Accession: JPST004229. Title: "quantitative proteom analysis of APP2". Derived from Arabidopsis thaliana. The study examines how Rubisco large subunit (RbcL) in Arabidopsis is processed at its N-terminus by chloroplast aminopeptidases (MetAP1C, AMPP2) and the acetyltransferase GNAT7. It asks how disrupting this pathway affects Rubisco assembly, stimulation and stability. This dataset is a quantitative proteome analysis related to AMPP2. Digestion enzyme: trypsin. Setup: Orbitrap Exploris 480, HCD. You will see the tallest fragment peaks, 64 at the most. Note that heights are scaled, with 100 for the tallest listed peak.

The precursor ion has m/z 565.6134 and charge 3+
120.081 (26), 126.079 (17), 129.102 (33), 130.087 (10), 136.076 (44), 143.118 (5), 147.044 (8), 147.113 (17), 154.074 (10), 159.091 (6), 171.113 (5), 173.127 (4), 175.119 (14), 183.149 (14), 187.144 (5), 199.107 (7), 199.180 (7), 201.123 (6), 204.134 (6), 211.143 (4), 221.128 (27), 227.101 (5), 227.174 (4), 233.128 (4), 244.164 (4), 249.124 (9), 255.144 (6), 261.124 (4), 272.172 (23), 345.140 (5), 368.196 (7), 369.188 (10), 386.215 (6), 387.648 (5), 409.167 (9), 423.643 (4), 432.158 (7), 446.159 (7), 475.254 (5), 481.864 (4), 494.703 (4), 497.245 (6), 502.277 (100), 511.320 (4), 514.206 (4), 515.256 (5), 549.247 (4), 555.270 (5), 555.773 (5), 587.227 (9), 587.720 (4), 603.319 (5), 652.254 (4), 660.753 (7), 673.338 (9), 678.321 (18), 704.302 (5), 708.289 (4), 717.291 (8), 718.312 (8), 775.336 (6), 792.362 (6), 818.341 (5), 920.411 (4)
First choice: TFTPEGETLEKWEK (60%) or other (40%)
Measured neutral mass: 1693.818 Da
Peak labels:
mz,ion
120.081,imm(F)
129.102,y1-H2O
130.087,y1-NH3
147.113,y1
159.091,imm(W)
221.128,a2
249.124,b2
673.338,y11++